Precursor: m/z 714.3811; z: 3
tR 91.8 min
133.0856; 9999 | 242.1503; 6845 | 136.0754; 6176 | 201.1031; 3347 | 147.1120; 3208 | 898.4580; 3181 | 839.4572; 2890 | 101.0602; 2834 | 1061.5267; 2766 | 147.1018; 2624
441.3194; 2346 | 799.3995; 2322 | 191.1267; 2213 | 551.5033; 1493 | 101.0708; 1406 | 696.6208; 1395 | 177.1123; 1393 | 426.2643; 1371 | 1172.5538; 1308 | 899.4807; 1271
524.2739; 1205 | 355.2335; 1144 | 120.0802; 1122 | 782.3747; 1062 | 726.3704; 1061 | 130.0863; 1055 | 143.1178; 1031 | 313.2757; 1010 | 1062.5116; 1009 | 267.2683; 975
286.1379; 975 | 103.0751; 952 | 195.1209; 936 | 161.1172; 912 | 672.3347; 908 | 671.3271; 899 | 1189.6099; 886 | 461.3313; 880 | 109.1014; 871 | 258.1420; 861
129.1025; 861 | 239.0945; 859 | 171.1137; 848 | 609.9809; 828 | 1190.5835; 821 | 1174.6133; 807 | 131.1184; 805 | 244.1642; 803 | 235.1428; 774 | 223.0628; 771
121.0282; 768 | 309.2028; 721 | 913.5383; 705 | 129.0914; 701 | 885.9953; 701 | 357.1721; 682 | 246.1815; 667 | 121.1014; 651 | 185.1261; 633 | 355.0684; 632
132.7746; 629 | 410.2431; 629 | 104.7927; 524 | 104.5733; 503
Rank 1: IQLAAGIDGIQYVQFDYVK - high
Mods: none | Molecular formula: C100H153N23O29 | Calculated mass: 2140.1205 Da | Cleavages seen: 12 of 18 | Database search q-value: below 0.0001 | Stretches of unproven order: I1-Q2, A5-G9, D16-Y17
Peaks accounted for: 101.0708 [immonium Q], 120.0802 [immonium F], 129.1025 [y1-H2O], 130.0863 [y1-NH3], 136.0754 [immonium Y], 147.1120 [y1], 242.1503 [b2], 246.1815 [y2], 286.1379 [GID internal], 355.2335 [b3], 426.2643 [b4], 524.2739 [y4], 671.3271 [y5], 782.3747 [y6-NH3], 799.3995 [y6], 839.4572 [b9], 898.4580 [y7], 1061.5267 [y8], 1172.5538 [y9-NH3], 1189.6099 [y9]

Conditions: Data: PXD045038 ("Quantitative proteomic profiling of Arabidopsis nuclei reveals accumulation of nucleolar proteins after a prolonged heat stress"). The biological material was derived from Arabidopsis thaliana. Recorded for this sample: strain: Col-0; material: seedling nuclei; time: 15-day-old seedlings; medium: MS medium with 1% sucrose; extract: nuclear protein extract. The enzyme used for digestion was trypsin. Tandem mass spectra were obtained on Q Exactive Plus.